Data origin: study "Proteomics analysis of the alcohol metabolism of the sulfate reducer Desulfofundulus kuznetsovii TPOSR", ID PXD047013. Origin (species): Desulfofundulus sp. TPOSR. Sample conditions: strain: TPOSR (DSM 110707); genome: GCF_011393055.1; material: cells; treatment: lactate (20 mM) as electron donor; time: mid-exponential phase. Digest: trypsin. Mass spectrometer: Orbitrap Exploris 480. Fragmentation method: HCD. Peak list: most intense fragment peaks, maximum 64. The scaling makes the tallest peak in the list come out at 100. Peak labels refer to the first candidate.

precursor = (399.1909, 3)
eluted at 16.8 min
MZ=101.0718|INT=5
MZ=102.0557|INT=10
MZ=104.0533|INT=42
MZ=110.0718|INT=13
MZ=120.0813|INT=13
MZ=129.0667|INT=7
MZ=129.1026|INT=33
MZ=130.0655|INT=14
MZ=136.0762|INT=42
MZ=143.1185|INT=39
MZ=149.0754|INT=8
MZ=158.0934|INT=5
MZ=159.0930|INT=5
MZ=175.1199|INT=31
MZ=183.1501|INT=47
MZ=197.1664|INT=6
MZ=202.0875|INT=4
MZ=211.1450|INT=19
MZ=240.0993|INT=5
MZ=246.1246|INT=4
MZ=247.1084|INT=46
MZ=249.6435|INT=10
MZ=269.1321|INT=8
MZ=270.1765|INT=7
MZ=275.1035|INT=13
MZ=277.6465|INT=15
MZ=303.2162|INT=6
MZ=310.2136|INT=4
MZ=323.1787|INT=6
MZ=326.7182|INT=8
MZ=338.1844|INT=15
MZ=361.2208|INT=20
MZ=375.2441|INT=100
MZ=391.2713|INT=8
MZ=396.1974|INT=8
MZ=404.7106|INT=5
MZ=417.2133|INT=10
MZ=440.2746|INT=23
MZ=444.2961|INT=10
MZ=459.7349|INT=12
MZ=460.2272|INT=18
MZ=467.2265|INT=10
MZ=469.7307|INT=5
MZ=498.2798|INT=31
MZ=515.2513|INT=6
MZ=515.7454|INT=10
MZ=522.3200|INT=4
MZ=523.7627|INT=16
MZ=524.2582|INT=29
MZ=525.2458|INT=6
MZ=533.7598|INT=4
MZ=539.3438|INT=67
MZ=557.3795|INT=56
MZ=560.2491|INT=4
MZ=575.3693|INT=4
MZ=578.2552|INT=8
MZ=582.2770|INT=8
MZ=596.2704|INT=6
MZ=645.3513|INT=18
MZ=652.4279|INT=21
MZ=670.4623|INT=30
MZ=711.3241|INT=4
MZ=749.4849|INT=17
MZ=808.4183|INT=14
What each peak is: 101.07 Imm-Q, 102.06 a_1, 136.08 Imm-Y, 158.09 y_1-NH3, 159.09 Imm-W, 175.12 y_1, 240.10 b_2-H2O, 338.18 y_2, 396.20 b_3-H2O, 467.23 y_3, 469.73 y_6(2+), 525.25 y_7-NH3(2+), 533.76 y_7(2+), 578.26 y_4-H2O, 582.28 b_4-H2O, 596.27 y_4, 711.32 b_5-H2O
Peptide matches:
- EQRWEEYR: high
Chemical formula: C52H74N16O17; Matched intensity: 16%; Bond coverage: 6 of 7; Protein: 2-oxoglutarate ferredoxin oxidoreductase subunit alpha (SAMN02745219_02230, A0A1M6I7F4)